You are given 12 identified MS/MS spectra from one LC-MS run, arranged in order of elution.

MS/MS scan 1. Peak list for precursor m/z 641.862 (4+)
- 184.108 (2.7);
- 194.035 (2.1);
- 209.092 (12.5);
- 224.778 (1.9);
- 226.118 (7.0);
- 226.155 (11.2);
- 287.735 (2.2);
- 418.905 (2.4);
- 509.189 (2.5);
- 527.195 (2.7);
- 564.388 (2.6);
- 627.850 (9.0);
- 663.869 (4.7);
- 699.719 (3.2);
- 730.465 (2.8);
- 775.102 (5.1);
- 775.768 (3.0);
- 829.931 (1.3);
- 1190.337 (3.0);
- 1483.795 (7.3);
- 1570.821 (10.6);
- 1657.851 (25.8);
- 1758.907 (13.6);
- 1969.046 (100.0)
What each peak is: 627.85 is y11 2+, 418.91 is y11 3+, 1483.80 is y14, 1570.82 is y15, 1657.85 is y16, 1758.91 is y17, 1969.05 is y19, 699.72 is y20 3+, 226.12 is b2-NH3, 226.16 is int. KP, 564.39 is int. PKKPL
Candidates:
1) NKPKKPLTSSSAAPQRPISTQRTA (90%)
PTMs: none
Monoisotopic mass: 2563.4194 Da
Organism: Homo sapiens

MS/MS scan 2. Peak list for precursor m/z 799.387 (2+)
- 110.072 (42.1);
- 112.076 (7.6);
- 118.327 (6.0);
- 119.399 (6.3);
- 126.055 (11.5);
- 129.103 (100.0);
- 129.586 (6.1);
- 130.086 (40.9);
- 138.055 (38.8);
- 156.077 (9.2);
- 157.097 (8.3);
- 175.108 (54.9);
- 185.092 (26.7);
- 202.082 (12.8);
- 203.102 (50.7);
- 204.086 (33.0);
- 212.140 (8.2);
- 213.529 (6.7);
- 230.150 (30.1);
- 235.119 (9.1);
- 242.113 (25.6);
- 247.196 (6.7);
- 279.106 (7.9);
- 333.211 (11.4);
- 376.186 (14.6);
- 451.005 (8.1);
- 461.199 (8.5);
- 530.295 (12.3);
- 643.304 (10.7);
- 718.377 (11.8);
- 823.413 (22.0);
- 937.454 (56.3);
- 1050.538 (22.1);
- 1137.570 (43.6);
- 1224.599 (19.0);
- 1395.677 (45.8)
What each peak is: 333.21 is y3, 823.41 is y8, 937.45 is y9, 1050.54 is y10, 1137.57 is y11, 1224.60 is y12, 1395.68 is y14, 203.10 is b2, 461.20 is b5, 530.30 is y5-H2O, 718.38 is y7-H2O, 185.09 is b2-H2O, 242.11 is b3-H2O, 643.30 is b7-H2O, 175.11 is a2, 202.08 is int. NS, 212.14 is int. TK-H2O, 230.15 is int. TK
Candidates:
1) TTGNSSLNSTSNTKVS (90%)
PTMs: none
Monoisotopic mass: 1596.7591 Da
Organism: Homo sapiens

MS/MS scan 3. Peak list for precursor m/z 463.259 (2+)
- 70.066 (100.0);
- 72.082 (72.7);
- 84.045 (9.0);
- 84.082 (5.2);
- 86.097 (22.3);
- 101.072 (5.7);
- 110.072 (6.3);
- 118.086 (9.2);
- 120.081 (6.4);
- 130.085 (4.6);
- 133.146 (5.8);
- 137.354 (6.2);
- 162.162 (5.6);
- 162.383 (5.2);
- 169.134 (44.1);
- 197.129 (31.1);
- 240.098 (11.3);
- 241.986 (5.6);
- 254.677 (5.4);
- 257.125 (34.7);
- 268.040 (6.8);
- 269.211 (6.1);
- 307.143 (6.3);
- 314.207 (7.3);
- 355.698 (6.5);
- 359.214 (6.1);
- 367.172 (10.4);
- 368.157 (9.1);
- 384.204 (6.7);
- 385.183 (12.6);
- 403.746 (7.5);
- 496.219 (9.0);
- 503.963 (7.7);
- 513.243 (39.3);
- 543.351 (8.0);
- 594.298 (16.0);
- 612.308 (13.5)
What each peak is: 118.09 is y1, 314.21 is y3, 257.13 is b2, 385.18 is b3, 513.24 is b4, 612.31 is b5, 240.10 is b2-NH3, 367.17 is b3-H2O, 368.16 is b3-NH3, 496.22 is b4-NH3, 594.30 is b5-H2O, 101.07 is a1, 169.13 is int. VP-CO, 197.13 is int. VP, 70.07 is imm P, 72.08 is imm V, 84.05 is imm Q-NH3
Candidates:
1) QQQQVPVV (95%)
PTMs: none
Monoisotopic mass: 924.5029 Da
Organism: Homo sapiens

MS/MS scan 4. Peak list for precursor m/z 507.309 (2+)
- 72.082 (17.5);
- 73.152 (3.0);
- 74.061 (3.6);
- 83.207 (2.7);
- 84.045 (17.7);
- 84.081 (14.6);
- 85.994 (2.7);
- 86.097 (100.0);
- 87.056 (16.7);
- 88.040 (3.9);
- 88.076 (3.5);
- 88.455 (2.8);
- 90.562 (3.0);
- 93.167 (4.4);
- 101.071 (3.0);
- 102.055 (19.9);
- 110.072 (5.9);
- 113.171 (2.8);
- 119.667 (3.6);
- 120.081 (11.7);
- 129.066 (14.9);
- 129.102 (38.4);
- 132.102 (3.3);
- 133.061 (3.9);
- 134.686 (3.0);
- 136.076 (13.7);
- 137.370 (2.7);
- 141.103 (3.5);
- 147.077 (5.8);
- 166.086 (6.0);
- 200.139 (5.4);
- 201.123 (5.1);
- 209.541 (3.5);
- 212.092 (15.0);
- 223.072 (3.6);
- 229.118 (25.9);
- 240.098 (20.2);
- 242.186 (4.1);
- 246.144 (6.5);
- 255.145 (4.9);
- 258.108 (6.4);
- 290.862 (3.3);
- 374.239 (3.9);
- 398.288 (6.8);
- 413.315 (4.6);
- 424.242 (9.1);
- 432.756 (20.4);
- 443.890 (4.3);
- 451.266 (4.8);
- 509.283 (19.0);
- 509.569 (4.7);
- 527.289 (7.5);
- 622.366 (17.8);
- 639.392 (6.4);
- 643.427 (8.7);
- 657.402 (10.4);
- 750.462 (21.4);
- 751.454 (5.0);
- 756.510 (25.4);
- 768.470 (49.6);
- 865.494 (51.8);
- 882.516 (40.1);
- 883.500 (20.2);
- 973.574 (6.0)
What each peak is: 132.10 is y1, 246.14 is y2, 374.24 is y3, 643.43 is y5, 756.51 is y6, 258.11 is b2, 527.29 is b4, 768.47 is b6, 882.52 is b7, 229.12 is y2-NH3, 240.10 is b2-H2O, 509.28 is b4-H2O, 255.15 is b4-H2O 2+, 622.37 is b5-H2O, 750.46 is b6-H2O, 751.45 is b6-NH3, 865.49 is b7-NH3, 432.76 is b7-H2O 2+, 102.06 is a1, 242.19 is int. LK, 398.29 is int. RLK, 84.05 is imm E-H2O, 84.08 is imm K-NH3, 86.10 is imm L/I, 87.06 is imm N, 101.07 is imm Q
Candidates:
1) EQIRLKNI (99%)
PTMs: none
Monoisotopic mass: 1012.6029 Da
Organism: Homo sapiens

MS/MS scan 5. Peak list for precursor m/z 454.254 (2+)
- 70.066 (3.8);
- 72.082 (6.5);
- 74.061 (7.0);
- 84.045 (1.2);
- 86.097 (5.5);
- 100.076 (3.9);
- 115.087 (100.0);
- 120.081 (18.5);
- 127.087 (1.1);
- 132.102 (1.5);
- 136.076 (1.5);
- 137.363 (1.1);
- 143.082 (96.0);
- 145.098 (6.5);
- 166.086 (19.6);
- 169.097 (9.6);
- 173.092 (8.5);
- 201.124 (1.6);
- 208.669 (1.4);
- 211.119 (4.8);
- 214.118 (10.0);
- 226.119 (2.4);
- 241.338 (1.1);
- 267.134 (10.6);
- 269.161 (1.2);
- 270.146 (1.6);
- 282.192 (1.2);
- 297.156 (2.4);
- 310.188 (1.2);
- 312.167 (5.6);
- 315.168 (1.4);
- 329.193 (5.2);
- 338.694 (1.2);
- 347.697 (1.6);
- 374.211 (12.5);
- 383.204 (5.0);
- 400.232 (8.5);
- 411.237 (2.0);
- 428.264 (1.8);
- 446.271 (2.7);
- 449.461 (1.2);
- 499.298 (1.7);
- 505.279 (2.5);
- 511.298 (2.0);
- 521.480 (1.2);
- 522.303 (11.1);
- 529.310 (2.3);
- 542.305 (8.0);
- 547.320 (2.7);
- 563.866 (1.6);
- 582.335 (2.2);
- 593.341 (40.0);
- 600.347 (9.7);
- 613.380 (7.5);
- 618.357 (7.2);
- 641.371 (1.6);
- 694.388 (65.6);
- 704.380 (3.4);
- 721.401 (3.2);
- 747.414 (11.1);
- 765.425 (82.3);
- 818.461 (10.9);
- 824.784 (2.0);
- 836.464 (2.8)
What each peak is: 166.09 is y1, 267.13 is y2, 522.30 is y4, 593.34 is y5, 694.39 is y6, 347.70 is y6 2+, 765.43 is y7, 836.46 is y8, 143.08 is b2, 214.12 is b3, 315.17 is b4, 542.31 is b6, 641.37 is b7, 505.28 is y4-NH3, 338.69 is y6-H2O 2+, 747.41 is y7-H2O, 374.21 is y7-H2O 2+, 297.16 is b4-H2O, 115.09 is a2, 613.38 is a7, 145.10 is int. AT-CO, 173.09 is int. AT, 201.12 is int. VT, 329.19 is int. TAR, 400.23 is int. ATAR, 428.26 is int. TARV, 72.08 is imm V, 74.06 is imm T, 120.08 is imm F
Candidates:
1) AAATARVTF (99%)
PTMs: none
Monoisotopic mass: 906.4923 Da
Organism: Homo sapiens

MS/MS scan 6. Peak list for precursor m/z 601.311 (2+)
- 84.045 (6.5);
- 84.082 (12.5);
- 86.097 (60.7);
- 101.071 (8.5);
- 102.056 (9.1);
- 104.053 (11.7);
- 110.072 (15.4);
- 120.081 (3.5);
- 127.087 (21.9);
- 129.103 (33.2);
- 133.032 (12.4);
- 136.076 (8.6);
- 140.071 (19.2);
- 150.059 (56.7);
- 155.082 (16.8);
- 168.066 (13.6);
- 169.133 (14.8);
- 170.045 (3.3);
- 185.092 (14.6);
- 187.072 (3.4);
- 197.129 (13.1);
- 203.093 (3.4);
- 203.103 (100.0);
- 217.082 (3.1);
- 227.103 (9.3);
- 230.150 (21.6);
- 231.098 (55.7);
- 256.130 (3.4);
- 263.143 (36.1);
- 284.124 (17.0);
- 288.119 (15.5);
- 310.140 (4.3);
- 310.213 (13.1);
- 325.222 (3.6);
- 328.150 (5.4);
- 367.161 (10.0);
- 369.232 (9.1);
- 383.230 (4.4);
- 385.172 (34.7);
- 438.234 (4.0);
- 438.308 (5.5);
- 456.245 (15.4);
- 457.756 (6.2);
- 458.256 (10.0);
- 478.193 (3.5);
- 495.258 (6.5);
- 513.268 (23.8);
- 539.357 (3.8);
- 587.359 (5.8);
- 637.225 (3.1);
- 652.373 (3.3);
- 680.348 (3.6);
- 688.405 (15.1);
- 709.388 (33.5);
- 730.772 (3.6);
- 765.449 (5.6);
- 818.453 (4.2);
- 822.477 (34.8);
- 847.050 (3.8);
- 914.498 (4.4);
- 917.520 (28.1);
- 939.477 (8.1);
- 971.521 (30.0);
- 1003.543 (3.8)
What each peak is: 150.06 is y1, 263.14 is y2, 587.36 is y5, 688.41 is y6, 914.50 is y8, 457.76 is y8 2+, 971.52 is y9, 231.10 is b2, 288.12 is b3, 385.17 is b4, 939.48 is b9, 367.16 is b4-H2O, 203.10 is a2, 127.09 is int. GP-CO, 155.08 is int. GP, 169.13 is int. PV-CO, 187.07 is int. EG, 197.13 is int. PV, 227.10 is int. PE, 230.15 is int. TK, 284.12 is int. EGP, 310.14 is int. PET-H2O, 310.21 is int. PVL, 325.22 is int. KPV, 328.15 is int. PET, 438.31 is int. KPVL, 456.25 is int. PETK, 84.05 is imm E-H2O, 84.08 is imm K-NH3, 86.10 is imm L/I, 102.06 is imm E, 104.05 is imm M
Candidates:
1) TEGPETKPVLM (99%)
PTMs: none
Monoisotopic mass: 1200.6060 Da
Organism: Homo sapiens

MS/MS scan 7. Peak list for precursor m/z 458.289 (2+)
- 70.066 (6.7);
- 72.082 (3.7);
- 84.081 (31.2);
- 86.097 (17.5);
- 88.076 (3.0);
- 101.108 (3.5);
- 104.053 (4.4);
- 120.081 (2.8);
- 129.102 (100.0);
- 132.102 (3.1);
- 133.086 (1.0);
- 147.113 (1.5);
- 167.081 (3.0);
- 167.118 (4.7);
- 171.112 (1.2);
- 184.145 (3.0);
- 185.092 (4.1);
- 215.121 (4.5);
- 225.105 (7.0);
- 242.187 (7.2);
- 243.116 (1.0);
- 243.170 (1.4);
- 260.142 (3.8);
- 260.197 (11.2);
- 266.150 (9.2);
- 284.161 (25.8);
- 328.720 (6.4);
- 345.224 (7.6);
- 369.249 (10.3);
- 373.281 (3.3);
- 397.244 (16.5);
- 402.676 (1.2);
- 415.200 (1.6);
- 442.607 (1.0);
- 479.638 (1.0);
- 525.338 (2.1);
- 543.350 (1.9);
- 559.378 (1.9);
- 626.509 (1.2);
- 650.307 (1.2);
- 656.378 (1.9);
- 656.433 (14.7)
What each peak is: 132.10 is y1, 260.20 is y2, 373.28 is y3, 559.38 is y5, 656.43 is y6, 328.72 is y6 2+, 260.14 is b2, 656.38 is b6, 242.19 is y2-H2O, 243.17 is y2-NH3, 243.12 is b2-NH3, 101.11 is a1, 266.15 is int. PSV-H2O, 284.16 is int. PSV, 397.24 is int. PSVI, 415.20 is int. MPSV, 525.34 is int. PSVIK, 70.07 is imm P, 72.08 is imm V, 84.08 is imm K-NH3, 86.10 is imm L/I, 104.05 is imm M
Candidates:
1) KMPSVIKI (99%)
PTMs: none
Monoisotopic mass: 914.5623 Da
Organism: Homo sapiens

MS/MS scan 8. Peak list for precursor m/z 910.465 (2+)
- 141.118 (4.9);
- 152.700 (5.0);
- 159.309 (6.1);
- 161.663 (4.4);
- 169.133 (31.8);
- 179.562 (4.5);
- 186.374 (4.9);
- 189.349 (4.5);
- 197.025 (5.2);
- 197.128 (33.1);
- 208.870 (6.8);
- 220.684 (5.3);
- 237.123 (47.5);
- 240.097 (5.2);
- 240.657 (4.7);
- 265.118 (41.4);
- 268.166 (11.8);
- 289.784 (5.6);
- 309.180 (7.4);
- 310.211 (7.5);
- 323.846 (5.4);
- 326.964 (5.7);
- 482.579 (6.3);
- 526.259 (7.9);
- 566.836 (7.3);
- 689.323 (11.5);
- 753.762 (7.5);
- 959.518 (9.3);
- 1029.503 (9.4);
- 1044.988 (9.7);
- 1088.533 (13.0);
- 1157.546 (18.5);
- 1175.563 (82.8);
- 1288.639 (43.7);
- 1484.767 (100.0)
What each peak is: 526.26 is y4, 689.32 is y5, 1088.53 is y9, 1175.56 is y10, 1288.64 is y11, 1484.77 is y13, 265.12 is b2, 1157.55 is y10-H2O, 237.12 is a2, 169.13 is int. PV-CO, 197.13 is int. PV, 268.17 is int. APV, 310.21 is int. PVI
Candidates:
1) TYAPVISAEKAYHEQL (90%)
PTMs: none
Monoisotopic mass: 1818.9152 Da

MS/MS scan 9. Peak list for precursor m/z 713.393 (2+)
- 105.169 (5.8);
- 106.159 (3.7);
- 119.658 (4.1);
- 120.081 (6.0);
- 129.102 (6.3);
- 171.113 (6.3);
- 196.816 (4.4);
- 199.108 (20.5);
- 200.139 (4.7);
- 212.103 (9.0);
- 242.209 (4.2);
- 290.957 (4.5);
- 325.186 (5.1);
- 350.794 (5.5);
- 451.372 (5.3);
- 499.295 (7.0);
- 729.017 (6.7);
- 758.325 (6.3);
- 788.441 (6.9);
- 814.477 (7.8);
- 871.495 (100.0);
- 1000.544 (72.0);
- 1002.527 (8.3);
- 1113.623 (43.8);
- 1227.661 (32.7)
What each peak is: 499.30 is y5, 814.48 is y8, 871.50 is y9, 1000.54 is y10, 1113.62 is y11, 1227.66 is y12, 199.11 is b2, 171.11 is a2, 212.10 is int. PN, 325.19 is int. PNL
Candidates:
1) TPNLEGTLTGPRLG (90%)
PTMs: none
Monoisotopic mass: 1424.7623 Da
Organism: Homo sapiens

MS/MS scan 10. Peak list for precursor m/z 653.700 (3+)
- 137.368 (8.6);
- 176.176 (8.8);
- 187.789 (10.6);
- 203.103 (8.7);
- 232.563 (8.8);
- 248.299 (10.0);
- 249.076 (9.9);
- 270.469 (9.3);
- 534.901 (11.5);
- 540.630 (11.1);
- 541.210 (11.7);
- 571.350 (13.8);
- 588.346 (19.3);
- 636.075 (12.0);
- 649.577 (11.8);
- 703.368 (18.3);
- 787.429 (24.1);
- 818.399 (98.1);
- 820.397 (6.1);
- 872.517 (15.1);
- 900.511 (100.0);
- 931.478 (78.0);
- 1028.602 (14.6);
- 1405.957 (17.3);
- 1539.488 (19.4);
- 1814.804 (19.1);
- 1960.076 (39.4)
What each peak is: 588.35 is y5, 703.37 is y6, 818.40 is y7, 931.48 is y8, 787.43 is b7, 900.51 is b8, 1028.60 is b9, 571.35 is b10 2+, 203.10 is a2, 872.52 is a8
Candidates:
1) TETVRSILKIDDVVNTR (90%)
PTMs: none
Monoisotopic mass: 1958.0797 Da
Organism: Homo sapiens

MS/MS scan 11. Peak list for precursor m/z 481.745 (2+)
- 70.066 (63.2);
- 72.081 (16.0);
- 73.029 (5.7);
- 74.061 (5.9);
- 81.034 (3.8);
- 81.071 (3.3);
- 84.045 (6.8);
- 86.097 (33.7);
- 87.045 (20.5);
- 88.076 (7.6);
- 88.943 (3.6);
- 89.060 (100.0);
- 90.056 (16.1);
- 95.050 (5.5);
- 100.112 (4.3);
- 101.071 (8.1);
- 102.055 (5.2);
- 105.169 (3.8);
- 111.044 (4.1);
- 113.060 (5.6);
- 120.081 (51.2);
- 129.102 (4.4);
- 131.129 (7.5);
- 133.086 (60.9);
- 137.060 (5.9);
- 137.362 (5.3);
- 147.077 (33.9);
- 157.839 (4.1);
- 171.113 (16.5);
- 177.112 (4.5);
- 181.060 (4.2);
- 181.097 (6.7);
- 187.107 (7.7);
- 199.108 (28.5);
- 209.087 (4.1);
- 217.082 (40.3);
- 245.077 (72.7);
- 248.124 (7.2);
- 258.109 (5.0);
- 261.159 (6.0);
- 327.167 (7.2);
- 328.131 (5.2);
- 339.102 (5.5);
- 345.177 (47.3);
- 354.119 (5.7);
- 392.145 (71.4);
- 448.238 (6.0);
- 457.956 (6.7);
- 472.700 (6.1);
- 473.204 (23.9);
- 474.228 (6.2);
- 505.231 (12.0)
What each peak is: 90.06 is y1, 147.08 is y2, 248.12 is y3, 345.18 is y4, 245.08 is b2, 392.15 is b3, 505.23 is b4, 327.17 is y4-H2O, 217.08 is a2, 171.11 is int. PT-CO, 181.10 is int. PT-H2O, 199.11 is int. PT, 261.16 is int. FI, 70.07 is imm P, 74.06 is imm T, 84.05 is imm E-H2O, 86.10 is imm L/I, 102.06 is imm E, 120.08 is imm F
Candidates:
1) DEFILPTGA (99%)
PTMs: none
Monoisotopic mass: 961.4757 Da

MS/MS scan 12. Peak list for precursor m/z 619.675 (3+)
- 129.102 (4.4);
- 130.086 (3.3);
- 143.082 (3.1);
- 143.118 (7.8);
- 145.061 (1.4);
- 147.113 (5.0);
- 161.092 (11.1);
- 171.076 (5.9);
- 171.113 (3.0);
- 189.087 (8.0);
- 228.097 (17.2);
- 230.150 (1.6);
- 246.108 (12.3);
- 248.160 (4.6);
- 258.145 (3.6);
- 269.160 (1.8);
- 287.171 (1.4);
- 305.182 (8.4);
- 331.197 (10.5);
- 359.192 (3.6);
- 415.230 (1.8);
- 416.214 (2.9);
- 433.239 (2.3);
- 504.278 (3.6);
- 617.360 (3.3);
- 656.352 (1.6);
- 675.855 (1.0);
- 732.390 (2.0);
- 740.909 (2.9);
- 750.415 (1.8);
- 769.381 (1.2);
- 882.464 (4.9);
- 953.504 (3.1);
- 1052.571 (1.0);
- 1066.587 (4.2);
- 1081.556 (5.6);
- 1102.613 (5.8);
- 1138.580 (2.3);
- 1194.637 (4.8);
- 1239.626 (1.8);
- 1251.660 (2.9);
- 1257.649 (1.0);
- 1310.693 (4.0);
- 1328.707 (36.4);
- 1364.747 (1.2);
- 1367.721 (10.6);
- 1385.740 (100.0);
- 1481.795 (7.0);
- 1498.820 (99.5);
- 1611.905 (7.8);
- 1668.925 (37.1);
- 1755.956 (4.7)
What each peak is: 147.11 is y1, 248.16 is y2, 305.18 is y3, 433.24 is y4, 504.28 is y5, 617.36 is y6, 732.39 is y7, 1102.61 is y10, 1328.71 is y12, 1385.74 is y13, 1498.82 is y14, 1611.91 is y15, 1668.93 is y16, 1755.96 is y17, 189.09 is b2, 246.11 is b3, 359.19 is b4, 129.10 is y1-H2O, 130.09 is y1-NH3, 230.15 is y2-H2O, 287.17 is y3-H2O, 415.23 is y4-H2O, 416.21 is y4-NH3, 1310.69 is y12-H2O, 656.35 is y12-NH3 2+, 1367.72 is y13-H2O, 1481.80 is y14-NH3, 740.91 is y14-H2O 2+, 171.08 is b2-H2O, 228.10 is b3-H2O, 161.09 is a2, 331.20 is a4, 143.12 is int. GI-CO, 145.06 is int. SG, 171.11 is int. GI, 258.15 is int. SGI
Candidates:
1) TSGILGPETLRDLAQGTK (99%)
PTMs: none
Monoisotopic mass: 1856.0003 Da
Organism: Homo sapiens

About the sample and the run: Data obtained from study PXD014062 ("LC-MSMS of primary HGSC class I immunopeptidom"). Species of origin: Homo sapiens. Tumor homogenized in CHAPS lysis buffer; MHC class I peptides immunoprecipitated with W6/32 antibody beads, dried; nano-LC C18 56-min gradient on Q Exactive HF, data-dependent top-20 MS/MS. Sample conditions: material: ovarian tumor tissue; clinical group: high-grade serous ovarian carcinoma; extract: MHC class I immunoprecipitated peptides (W6/32). Proteolytic digestion was not part of the sample preparation. Instrument used: Q Exactive HF.